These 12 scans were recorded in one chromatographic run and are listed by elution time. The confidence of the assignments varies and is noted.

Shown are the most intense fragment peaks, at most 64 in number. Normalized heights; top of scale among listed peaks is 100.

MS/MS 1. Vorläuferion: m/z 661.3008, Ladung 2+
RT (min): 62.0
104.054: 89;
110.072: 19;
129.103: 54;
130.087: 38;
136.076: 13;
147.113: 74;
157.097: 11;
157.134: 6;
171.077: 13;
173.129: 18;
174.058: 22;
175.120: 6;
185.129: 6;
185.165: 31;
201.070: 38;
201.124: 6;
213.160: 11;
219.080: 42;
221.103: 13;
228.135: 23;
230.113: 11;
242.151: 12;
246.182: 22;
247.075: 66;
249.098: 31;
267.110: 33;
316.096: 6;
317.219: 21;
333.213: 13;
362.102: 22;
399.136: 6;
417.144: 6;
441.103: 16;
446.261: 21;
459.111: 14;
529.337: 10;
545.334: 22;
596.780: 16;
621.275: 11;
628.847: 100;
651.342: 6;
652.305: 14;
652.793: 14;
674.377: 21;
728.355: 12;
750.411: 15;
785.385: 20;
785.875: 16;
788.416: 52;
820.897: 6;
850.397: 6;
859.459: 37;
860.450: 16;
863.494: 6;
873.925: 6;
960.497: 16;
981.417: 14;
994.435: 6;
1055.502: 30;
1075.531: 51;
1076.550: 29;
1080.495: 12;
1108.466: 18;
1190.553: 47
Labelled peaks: 147.113: y1, 246.182: y2, 317.219: y3, 446.261: y4, 545.334: y5, 674.377: y6, 788.416: y7, 859.459: y8, 960.497: y9, 1075.531: y10, 1190.553: y11, 247.075: b2, 362.102: b3, 129.103: y1-H2O, 130.087: y1-NH3, 219.080: a2, 652.305: precursor-H2O++, 652.793: precursor-NH3++, 104.054: immonium M
Top hit: MDS(fo)TANEVEAVK (90%)
Calculated monoisotopic mass: 1320.5867 Da
Precursor error: +0.2 ppm
Backbone bonds with an ion: 11 of 11
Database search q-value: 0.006
Protein's organism: Mus musculus
Stretches of unproven order: none

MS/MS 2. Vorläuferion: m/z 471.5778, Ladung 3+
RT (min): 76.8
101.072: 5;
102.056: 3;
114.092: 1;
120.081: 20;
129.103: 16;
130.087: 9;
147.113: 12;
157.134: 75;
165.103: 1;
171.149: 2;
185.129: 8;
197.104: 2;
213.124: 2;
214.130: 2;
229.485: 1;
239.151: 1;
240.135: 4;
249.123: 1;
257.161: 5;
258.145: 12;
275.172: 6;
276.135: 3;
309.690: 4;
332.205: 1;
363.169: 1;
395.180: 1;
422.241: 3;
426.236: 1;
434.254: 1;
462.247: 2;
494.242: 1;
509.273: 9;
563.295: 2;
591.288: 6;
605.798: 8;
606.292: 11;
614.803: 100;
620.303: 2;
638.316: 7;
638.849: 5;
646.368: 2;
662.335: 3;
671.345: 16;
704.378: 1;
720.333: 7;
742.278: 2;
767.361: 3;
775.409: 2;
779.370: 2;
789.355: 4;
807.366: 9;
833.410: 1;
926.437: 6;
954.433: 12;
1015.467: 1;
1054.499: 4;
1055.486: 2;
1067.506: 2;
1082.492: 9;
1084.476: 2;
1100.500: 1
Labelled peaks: 147.113: y1, 275.172: y2, 422.241: y3, 509.273: y4, 638.316: y5, 767.361: y6, 1015.467: y8, 614.803: y10++, 671.345: y11++, 185.129: b2, 646.368: b6, 775.409: b7, 129.103: y1-H2O, 130.087: y1-NH3, 257.161: y2-H2O, 258.145: y2-NH3, 620.303: y5-H2O, 605.798: y10-H2O++, 606.292: y10-NH3++, 662.335: y11-H2O++, 157.134: a2, 214.130: int GR, 249.123: int TF, 276.135: int FQ, 363.169: int SFQ, 462.247: int GRTF, 101.072: immonium Q, 102.056: immonium E, 120.081: immonium F
Top hit: AIGRTFEESFQK (99%)
Calculated monoisotopic mass: 1411.7096 Da
Precursor error: +1.4 ppm
Backbone bonds with an ion: 9 of 11
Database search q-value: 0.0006
Protein's organism: Mus musculus
Stretches of unproven order: G3-R4, T5-F6

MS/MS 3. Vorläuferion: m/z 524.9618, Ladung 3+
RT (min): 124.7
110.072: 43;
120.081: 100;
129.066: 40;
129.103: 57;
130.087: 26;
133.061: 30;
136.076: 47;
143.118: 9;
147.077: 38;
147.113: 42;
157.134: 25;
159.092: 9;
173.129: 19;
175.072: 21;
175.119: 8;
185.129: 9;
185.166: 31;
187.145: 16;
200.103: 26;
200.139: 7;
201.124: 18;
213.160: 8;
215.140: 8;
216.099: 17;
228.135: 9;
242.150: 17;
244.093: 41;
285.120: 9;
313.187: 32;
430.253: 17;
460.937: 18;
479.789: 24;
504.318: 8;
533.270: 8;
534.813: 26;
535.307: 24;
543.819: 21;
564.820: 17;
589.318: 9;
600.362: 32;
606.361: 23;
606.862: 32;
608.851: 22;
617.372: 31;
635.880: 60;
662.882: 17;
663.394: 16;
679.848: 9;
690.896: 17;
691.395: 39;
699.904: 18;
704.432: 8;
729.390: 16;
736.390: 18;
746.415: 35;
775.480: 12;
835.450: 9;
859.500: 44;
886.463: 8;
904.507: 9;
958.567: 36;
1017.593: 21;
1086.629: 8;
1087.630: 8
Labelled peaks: 147.113: y1, 617.372: y5, 746.415: y6, 859.500: y7, 430.253: y7++, 958.567: y8, 479.789: y8++, 1086.629: y9, 543.819: y9++, 600.362: y10++, 635.880: y11++, 699.904: y12++, 175.072: b2, 129.103: y1-H2O, 130.087: y1-NH3, 200.139: y3-NH3++, 729.390: y6-NH3, 534.813: y9-H2O++, 535.307: y9-NH3++, 690.896: y12-H2O++, 691.395: y12-NH3++, 285.120: b3-H2O, 147.077: a2, 313.187: int QAL, 1087.630: y9 13C
Top hit: SSQALQVLENSLRK (99%)
Calculated monoisotopic mass: 1571.8631 Da
Precursor error: +0.3 ppm
Backbone bonds with an ion: 9 of 13
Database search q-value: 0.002
Protein's organism: Mus musculus
Stretches of unproven order: N10-R13

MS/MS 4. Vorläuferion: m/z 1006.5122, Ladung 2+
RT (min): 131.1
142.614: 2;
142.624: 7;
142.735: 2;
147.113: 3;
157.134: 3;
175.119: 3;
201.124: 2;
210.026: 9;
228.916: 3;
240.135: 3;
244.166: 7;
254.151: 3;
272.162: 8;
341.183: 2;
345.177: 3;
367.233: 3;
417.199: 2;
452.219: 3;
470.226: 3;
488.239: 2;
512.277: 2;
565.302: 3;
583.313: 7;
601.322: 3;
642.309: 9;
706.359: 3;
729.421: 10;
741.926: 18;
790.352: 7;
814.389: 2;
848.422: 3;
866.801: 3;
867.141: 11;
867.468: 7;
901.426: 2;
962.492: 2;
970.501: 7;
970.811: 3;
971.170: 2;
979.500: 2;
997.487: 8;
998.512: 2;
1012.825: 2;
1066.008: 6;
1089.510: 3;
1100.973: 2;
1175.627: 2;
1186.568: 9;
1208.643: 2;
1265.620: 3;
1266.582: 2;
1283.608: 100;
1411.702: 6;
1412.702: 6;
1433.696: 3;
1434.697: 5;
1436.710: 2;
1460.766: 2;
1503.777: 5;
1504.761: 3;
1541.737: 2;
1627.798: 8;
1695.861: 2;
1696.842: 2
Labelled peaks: 175.119: y1, 790.352: y5, 1089.510: y8, 1186.568: y9, 1283.608: y10, 642.309: y10++, 1411.702: y11, 706.359: y11++, 1627.798: y13, 814.389: y13++, 272.162: b3, 601.322: b6, 729.421: b7, 1265.620: y10-H2O, 1266.582: y10-NH3, 254.151: b3-H2O, 367.233: b4-H2O, 583.313: b6-H2O, 157.134: a2, 244.166: a3, 201.124: int SL, 345.177: int SEK, 417.199: int SLSE, 1412.702: y11 13C
Top hit: LASLSEKPPAIDW(diox)AYYR (85%)
Calculated monoisotopic mass: 2011.0051 Da
Precursor error: +2.4 ppm
Backbone bonds with an ion: 8 of 16
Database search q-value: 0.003
Protein's organism: Mus musculus
Stretches of unproven order: L1-S3, S5-E6, A10-D12, W13-Y16

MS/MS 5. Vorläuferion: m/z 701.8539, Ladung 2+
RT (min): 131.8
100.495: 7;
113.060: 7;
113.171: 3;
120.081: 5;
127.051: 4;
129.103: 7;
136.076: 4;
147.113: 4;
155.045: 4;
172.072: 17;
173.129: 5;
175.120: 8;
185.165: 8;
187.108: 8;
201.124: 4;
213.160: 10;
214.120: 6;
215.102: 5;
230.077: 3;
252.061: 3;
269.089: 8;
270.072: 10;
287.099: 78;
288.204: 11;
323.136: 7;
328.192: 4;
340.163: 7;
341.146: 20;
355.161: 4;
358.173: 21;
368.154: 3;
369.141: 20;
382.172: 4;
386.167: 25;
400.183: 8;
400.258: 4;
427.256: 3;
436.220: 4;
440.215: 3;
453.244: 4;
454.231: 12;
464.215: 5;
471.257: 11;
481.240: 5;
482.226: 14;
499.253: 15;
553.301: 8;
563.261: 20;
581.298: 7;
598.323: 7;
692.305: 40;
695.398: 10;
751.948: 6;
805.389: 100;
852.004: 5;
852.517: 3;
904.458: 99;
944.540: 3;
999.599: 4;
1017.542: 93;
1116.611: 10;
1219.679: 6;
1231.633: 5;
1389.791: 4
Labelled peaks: 175.120: y1, 288.204: y2, 563.261: y4, 692.305: y5, 805.389: y6, 904.458: y7, 1017.542: y8, 1116.611: y9, 1231.633: y10, 172.072: b2, 287.099: b3, 386.167: b4, 499.253: b5, 598.323: b6, 155.045: b2-NH3, 269.089: b3-H2O, 270.072: b3-NH3, 368.154: b4-H2O, 369.141: b4-NH3, 481.240: b5-H2O, 482.226: b5-NH3, 581.298: b6-NH3, 358.173: a4, 471.257: a5, 185.165: int VL-CO, 187.108: int DV-CO, 213.160: int VL, 215.102: int DV, 230.077: int ND, 427.256: int DVLV
Top hit: GNDVLVIEC(cam)N(deam)LR (98%)
Calculated monoisotopic mass: 1401.6922 Da
Precursor error: +0.7 ppm
Backbone bonds with an ion: 9 of 11
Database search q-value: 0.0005
Protein's organism: Mus musculus
Stretches of unproven order: G1-N2, C9-N10

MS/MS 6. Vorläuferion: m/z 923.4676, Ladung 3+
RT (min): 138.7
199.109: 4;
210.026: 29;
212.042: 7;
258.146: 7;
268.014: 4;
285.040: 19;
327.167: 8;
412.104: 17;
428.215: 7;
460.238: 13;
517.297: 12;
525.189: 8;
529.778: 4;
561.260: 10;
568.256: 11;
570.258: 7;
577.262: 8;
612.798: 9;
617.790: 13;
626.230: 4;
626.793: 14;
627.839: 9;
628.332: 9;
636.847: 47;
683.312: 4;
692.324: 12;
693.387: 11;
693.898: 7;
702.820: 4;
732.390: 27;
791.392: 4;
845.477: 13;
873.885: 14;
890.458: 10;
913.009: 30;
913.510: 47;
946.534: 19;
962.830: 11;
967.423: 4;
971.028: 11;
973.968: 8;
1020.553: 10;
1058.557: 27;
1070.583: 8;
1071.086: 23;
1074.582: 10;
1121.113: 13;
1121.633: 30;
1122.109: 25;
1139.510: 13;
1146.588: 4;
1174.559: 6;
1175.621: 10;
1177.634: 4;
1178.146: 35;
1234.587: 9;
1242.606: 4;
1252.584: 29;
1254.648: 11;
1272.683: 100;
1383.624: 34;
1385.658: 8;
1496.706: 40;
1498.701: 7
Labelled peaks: 517.297: y5, 732.390: y7, 845.477: y8, 946.534: y9, 1074.582: y10, 1175.621: y11, 1272.683: y12, 636.847: y12++, 693.387: y13++, 967.423: b10, 1139.510: b12, 570.258: b12++, 1252.584: b13, 626.793: b13++, 1383.624: b14, 692.324: b14++, 1496.706: b15, 258.146: y2-H2O, 628.332: y6-NH3, 627.839: y12-H2O++, 1234.587: b13-H2O, 617.790: b13-H2O++, 683.312: b14-H2O++, 199.109: int PT, 327.167: int PTQ, 428.215: int PTQT
Top hit: VEDAGVHSGDATLMLPTQTISQGAIEK (90%)
Calculated monoisotopic mass: 2767.3698 Da
Precursor error: +4.0 ppm
Backbone bonds with an ion: 11 of 26
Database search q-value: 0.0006
Protein's organism: Mus musculus
Stretches of unproven order: V1-D10, A11-T12, S21-Q22, G23-K27

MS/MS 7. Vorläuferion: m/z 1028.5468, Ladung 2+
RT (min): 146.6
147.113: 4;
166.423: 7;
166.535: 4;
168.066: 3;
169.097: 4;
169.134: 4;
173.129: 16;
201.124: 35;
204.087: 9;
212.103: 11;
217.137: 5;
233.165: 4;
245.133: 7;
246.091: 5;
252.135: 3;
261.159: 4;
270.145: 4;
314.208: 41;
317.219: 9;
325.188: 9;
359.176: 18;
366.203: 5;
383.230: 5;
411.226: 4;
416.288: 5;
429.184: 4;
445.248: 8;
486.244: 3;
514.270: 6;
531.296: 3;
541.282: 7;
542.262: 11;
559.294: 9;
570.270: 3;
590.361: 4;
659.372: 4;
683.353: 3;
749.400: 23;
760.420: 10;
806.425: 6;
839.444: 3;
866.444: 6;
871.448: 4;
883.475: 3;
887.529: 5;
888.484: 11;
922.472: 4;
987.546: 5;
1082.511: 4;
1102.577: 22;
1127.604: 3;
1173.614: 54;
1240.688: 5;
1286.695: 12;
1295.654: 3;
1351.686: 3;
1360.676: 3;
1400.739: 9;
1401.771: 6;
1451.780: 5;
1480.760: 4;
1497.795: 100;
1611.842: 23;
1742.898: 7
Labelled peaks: 147.113: y1, 317.219: y3, 416.288: y4, 659.372: y6, 760.420: y7, 888.484: y8, 987.546: y9, 1102.577: y10, 1173.614: y11, 1286.695: y12, 1400.739: y13, 1497.795: y14, 749.400: y14++, 1611.842: y15, 806.425: y15++, 1742.898: y16, 201.124: b2, 314.208: b3, 445.248: b4, 559.294: b5, 883.475: b8, 871.448: y8-NH3, 1480.760: y14-NH3, 541.282: b5-H2O, 542.262: b5-NH3, 866.444: b8-NH3, 173.129: a2, 531.296: a5, 212.103: int NP, 217.137: int LM-CO, 245.133: int LM, 246.091: int MN, 325.188: int PNI, 359.176: int LMN
Top hit: TVLMNPNIAS(fo)VQTNEVGLK (90%)
Calculated monoisotopic mass: 2055.0670 Da
Precursor error: +5.8 ppm
Backbone bonds with an ion: 15 of 18
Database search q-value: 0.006
Protein's organism: Mus musculus
Stretches of unproven order: T1-V2, N14-E15, G17-L18

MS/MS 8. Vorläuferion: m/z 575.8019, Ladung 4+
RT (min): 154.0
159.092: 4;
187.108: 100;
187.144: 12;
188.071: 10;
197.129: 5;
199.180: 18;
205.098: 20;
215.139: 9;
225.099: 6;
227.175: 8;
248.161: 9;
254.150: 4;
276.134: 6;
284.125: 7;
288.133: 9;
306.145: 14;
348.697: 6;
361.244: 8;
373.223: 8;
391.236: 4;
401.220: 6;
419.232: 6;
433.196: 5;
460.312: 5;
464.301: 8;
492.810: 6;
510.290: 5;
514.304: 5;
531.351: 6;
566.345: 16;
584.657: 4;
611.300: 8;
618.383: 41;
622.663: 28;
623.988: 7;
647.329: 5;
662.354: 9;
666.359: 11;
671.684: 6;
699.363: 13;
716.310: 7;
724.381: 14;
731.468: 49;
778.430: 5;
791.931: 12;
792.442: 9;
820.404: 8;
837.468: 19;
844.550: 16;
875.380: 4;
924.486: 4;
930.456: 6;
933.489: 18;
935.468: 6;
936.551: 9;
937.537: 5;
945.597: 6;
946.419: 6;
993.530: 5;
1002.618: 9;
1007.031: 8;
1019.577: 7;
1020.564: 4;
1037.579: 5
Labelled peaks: 187.108: y2, 227.175: b2, 611.300: b5, 724.381: b6, 837.468: b7, 419.232: b7++, 1037.579: b9, 791.931: b14++, 933.489: b17++, 622.663: b17+++, 1007.031: b18++, 671.684: b18+++, 1019.577: b9-H2O, 510.290: b9-H2O++, 924.486: b17-H2O++, 199.180: a2, 284.125: int PAD, 433.196: int ASHH
Top hit: LLSHC(cam)LLVTLASHHPADFTPA (99%)
Calculated monoisotopic mass: 2299.1783 Da
Precursor error: +0.1 ppm
Backbone bonds with an ion: 9 of 20
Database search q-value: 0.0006
Stretches of unproven order: S3-C5, V8-T9, L10-H14, P15-D17, P20-A21

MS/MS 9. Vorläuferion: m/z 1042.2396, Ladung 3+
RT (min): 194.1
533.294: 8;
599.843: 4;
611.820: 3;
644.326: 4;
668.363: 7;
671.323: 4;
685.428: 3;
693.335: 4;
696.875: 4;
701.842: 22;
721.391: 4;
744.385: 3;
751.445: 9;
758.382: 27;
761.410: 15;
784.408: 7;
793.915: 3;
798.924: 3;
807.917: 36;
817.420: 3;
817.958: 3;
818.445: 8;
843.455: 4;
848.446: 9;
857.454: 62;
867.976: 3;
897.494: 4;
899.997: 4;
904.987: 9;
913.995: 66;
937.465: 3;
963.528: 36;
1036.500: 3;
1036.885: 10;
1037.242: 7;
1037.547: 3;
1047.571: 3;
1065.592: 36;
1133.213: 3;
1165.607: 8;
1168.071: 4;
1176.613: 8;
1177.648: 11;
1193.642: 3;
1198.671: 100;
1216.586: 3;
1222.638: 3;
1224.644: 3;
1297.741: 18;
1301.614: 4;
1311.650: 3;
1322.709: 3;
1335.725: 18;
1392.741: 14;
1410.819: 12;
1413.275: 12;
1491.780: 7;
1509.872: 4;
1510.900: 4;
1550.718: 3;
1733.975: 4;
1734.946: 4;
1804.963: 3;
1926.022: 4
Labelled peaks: 533.294: y5, 1198.671: y11, 599.843: y11++, 1297.741: y12, 1410.819: y13, 721.391: b6, 937.465: b8, 644.326: b11++, 701.842: b12++, 758.382: b13++, 807.917: b14++, 857.454: b15++, 913.995: b16++, 963.528: b17++, 693.335: b12-NH3++, 848.446: b15-H2O++, 904.987: b16-H2O++
Top hit: EIVEHLSERGHDIVVLVPEVNLLLGESK isolated at M+1 (90%)
Calculated monoisotopic mass: 3122.6976 Da
Backbone bonds with an ion: 10 of 27
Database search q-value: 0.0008
Protein's organism: Mus musculus
Stretches of unproven order: E1-L6, S7-E8, R9-H11, P18-L23, L24-K28

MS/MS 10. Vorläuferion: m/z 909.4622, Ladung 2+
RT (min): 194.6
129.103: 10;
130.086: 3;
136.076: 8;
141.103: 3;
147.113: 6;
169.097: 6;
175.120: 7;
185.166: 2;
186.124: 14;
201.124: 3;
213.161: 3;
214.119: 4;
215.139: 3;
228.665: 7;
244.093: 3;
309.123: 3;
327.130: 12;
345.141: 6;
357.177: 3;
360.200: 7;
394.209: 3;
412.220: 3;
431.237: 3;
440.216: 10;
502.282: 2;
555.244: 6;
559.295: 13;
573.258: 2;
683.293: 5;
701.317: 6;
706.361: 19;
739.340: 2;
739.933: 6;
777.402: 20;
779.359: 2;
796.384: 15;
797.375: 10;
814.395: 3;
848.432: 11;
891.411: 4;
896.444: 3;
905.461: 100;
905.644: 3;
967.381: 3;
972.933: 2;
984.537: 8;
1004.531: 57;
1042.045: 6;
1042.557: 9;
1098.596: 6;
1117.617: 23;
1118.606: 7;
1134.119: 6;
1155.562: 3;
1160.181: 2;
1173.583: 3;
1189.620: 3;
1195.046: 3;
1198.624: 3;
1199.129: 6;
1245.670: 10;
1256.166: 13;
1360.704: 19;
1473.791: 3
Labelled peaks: 175.120: y1, 360.200: y3, 431.237: y4, 559.295: y6, 706.361: y7, 777.402: y8, 848.432: y9, 905.461: y10, 1004.531: y11, 1117.617: y12, 1245.670: y13, 1360.704: y14, 1473.791: y15, 244.093: b2, 345.141: b3, 573.258: b5, 701.317: b6, 814.395: b7, 327.130: b3-H2O, 440.216: b4-H2O, 555.244: b5-H2O, 683.293: b6-H2O, 796.384: b7-H2O, 797.375: b7-NH3, 896.444: b8-NH3, 185.166: int LV-CO, 213.161: int LV, 215.139: int TL, 357.177: int LN(deam)Q
Top hit: ENTLN(deam)QLVGAAFGAAGQR (99%)
Calculated monoisotopic mass: 1816.9068 Da
Precursor error: +1.7 ppm
Backbone bonds with an ion: 14 of 17
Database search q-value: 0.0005
Protein's organism: Mus musculus
Stretches of unproven order: E1-N2, G13-A14, G16-Q17

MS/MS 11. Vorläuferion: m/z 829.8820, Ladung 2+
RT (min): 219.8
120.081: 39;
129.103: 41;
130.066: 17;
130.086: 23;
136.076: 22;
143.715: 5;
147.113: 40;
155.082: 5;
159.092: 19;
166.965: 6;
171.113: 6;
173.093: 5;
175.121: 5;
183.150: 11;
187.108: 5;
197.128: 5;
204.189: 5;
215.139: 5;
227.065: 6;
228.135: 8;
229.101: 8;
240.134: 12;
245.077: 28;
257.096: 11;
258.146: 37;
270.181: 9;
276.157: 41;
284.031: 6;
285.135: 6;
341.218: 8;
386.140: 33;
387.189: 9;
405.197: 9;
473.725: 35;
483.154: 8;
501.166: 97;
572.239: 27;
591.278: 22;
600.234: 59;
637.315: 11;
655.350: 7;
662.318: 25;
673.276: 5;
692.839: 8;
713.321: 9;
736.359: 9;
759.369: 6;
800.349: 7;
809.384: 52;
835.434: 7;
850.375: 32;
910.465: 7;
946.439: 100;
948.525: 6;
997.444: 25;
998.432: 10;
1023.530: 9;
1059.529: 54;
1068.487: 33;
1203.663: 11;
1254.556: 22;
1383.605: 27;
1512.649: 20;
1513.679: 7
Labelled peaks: 147.113: y1, 276.157: y2, 405.197: y3, 591.278: y4, 662.318: y5, 809.384: y6, 946.439: y7, 473.725: y7++, 1059.529: y8, 637.315: y10++, 257.096: b2, 386.140: b3, 501.166: b4, 600.234: b5, 713.321: b6, 850.375: b7, 997.444: b8, 1068.487: b9, 1254.556: b10, 1383.605: b11, 1512.649: b12, 129.103: y1-H2O, 130.086: y1-NH3, 258.146: y2-H2O, 387.189: y3-H2O, 692.839: y11-H2O++, 483.154: b4-H2O, 229.101: a2, 572.239: a5, 227.065: int ED-H2O, 245.077: int ED, 285.135: int HF, 120.081: immonium F, 159.092: immonium W
Top hit: C(pyrocam)IEDVIHFAWEEK (75%)

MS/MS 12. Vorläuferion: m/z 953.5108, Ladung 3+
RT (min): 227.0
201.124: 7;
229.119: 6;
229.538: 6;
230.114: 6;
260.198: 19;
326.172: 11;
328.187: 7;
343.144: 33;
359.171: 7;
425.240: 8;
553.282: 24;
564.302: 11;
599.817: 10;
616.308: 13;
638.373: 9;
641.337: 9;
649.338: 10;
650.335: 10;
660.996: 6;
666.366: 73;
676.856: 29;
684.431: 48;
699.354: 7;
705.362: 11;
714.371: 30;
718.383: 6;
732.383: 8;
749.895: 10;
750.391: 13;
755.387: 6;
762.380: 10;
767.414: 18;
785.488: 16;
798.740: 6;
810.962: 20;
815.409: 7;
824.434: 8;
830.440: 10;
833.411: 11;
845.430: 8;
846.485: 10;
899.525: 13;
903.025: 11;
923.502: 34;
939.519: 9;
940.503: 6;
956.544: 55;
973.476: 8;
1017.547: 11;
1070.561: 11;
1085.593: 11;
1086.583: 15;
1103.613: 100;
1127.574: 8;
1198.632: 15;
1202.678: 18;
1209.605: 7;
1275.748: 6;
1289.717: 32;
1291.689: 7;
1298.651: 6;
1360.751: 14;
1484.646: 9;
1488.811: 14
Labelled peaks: 260.198: y2, 684.431: y6, 899.525: y8, 956.544: y9, 1103.613: y10, 1202.678: y11, 1289.717: y12, 1360.751: y13, 1488.811: y15, 343.144: b3, 553.282: b5, 666.366: b6, 767.414: b7, 824.434: b8, 923.502: b9, 1198.632: b12, 939.519: y9-NH3, 1085.593: y10-H2O, 1086.583: y10-NH3, 649.338: b6-NH3, 750.391: b7-NH3, 638.373: a6, 201.124: int LD-CO, 229.119: int LD, 230.114: int GAT, 326.172: int PLD, 328.187: int LDV, 425.240: int PLDV
Top hit: PMNPLITGVFGATAGAASVFGNTPLDVIK (99%)
Calculated monoisotopic mass: 2857.5048 Da
Precursor error: +2.0 ppm
Backbone bonds with an ion: 16 of 28
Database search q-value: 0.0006
Protein's organism: Mus musculus
Stretches of unproven order: P1-N3, P4-L5, F10-A12, T13-A14, G15-A16, N22-T23, P24-V27, I28-K29

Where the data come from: Species of origin: Mus musculus. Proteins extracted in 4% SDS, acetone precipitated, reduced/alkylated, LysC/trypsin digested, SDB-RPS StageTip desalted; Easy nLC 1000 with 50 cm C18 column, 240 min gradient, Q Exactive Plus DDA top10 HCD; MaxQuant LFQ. Conditions of this sample: material: primary hepatocytes; genotype: liver-specific Cluh knockout. Proteins were cut into peptides with trypsin. Which fragmentation method? HCD.